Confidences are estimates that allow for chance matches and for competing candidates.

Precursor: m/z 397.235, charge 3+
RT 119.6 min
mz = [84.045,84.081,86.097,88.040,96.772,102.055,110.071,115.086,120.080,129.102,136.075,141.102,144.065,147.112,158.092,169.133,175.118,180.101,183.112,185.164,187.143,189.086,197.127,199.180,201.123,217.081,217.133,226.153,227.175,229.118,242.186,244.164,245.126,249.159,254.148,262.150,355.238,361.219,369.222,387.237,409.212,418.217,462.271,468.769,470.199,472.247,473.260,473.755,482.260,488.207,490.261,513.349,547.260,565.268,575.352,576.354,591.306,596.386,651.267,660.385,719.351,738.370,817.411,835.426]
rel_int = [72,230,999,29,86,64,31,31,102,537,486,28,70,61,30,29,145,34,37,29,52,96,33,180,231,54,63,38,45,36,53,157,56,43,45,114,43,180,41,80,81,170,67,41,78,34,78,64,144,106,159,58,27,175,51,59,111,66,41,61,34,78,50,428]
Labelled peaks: y1 +R (175.118), y2 +S (262.150), y3 +V (361.219), y4 +E (490.261), y5 +T (591.306), y6 +F (738.370), y7 +P (835.426), y7++ (418.217), y8++ +K (482.260), b2 +LL (227.175), y1-NH3 (158.092), y2-NH3 (245.126), y4-H2O (472.247), y7-H2O (817.411), y7-H2O++ (409.212), y8-H2O++ (473.260), y8-NH3++ (473.755), b3-H2O++ (169.133), a2 (199.180), int(EV-CO) (201.123), int(KP) (226.153), int(EV) (229.118), int(LK) (242.186), immonium E-H2O (84.045), immonium K-NH3 (84.081), immonium L/I (86.097), immonium E (102.055), immonium F (120.080)
Matches: {"LLKPFTEVSR": "firm"}
Chemical formula: C55H92N14O15
Calculated monoisotopic mass: 1188.6867 Da
Explained intensity: 57%
Backbone bonds with an ion: 8 of 9
Precursor neutral mass: 1188.683 Da
Order not fixed by the main ion series: none

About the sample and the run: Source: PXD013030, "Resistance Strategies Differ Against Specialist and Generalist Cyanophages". Sample conditions: organism: Synechococcus; treatment: cyanophage infection. The digest was prepared with trypsin. Which instrument and fragmentation? Q Exactive and HCD.